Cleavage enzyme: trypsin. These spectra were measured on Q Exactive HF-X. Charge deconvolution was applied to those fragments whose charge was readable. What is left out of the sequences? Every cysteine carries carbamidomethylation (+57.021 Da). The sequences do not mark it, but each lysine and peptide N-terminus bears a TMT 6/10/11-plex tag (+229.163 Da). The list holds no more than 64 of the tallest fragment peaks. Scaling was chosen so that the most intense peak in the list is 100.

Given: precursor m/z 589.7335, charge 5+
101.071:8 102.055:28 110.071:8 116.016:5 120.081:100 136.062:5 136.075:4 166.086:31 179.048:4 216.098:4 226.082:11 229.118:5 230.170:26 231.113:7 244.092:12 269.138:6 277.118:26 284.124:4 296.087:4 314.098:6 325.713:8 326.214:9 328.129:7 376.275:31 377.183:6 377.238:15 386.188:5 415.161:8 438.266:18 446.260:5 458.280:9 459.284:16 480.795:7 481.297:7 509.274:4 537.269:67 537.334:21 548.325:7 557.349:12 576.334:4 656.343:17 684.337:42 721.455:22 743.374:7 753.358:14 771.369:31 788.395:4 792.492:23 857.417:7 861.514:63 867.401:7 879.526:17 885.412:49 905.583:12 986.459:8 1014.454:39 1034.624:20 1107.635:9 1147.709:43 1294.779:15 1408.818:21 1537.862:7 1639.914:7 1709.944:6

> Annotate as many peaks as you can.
{"120.081": "imm(F)", "861.514": "b7-H2O", "1147.709": "y6", "376.275": "y1", "102.055": "imm(E)", "230.170": "cleaved tag", "792.492": "b6", "721.455": "b5", "1408.818": "y8", "537.334": "b3", "1034.624": "y5", "438.266": "b2", "879.526": "b7", "1294.779": "y7", "244.092": "internal-EN", "905.583": "y4", "226.082": "internal-EN-H2O", "1107.635": "b9", "110.071": "imm(H)", "325.713": "b4 2+", "101.071": "imm(Q)", "1537.862": "y9", "481.297": "b8-H2O 2+ isotope", "480.795": "b8-H2O 2+", "548.325": "y3", "1709.944": "y11", "229.118": "internal-VE", "216.098": "internal-EN-CO"}

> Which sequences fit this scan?
AHVLAASVEQATENFLEKGDK, near certain